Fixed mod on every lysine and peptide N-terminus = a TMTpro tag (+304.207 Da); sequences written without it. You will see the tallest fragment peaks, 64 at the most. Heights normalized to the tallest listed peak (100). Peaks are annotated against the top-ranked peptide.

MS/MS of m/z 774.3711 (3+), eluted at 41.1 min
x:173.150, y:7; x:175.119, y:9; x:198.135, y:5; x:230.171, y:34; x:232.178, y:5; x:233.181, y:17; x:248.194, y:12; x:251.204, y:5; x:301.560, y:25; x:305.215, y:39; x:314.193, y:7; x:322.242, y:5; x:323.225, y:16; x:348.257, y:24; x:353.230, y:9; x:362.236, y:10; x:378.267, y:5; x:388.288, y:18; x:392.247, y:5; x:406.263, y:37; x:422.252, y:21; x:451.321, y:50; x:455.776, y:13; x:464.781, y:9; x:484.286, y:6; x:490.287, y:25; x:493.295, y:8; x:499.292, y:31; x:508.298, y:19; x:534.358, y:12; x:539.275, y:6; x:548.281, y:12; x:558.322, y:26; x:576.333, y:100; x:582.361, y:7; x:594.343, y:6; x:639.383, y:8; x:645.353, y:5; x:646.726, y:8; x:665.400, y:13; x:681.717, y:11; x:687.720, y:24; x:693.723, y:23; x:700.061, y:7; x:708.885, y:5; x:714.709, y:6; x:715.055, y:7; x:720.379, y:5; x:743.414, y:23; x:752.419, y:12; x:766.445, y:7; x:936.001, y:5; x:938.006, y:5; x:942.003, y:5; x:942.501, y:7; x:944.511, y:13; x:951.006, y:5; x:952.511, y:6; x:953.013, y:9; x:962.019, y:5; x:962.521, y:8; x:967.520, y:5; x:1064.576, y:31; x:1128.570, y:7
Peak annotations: y1 = 451.321; y2 = 582.361; y8 = 1128.570; b1 = 406.263; b2 = 493.295; y3-CH4SO = 665.400; y4-CH4SO = 766.445; y7-CH4SO = 967.520; y8-CH4SO = 1064.576; b3-H3PO4 = 576.333; b6-H3PO4²⁺ = 464.781; b7-H3PO4²⁺ = 548.281; a1 = 378.267; int. PVR = 353.230; intact tag = 305.215
Top candidate: TST[Phospho]PVRS[Phospho]PGGSTM[Oxidation]MK, 85%
Formula: C78[13C]14H161N21[15N]4O35P2S2
Calculated mass: 2320.0855 Da
Intensity explained: 37%
Bonds covered: 5 of 14
From protein: Paralemmin-1 (Palm, Q9Z0P4)
Neutral mass: 2320.091 Da

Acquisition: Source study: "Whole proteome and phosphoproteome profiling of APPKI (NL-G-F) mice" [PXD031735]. This sample is of Mus musculus origin. Recorded for this sample: material: brain. Proteins were subjected to digestion with trypsin. Spectra were acquired by HCD fragmentation; the instrument was Q Exactive HF.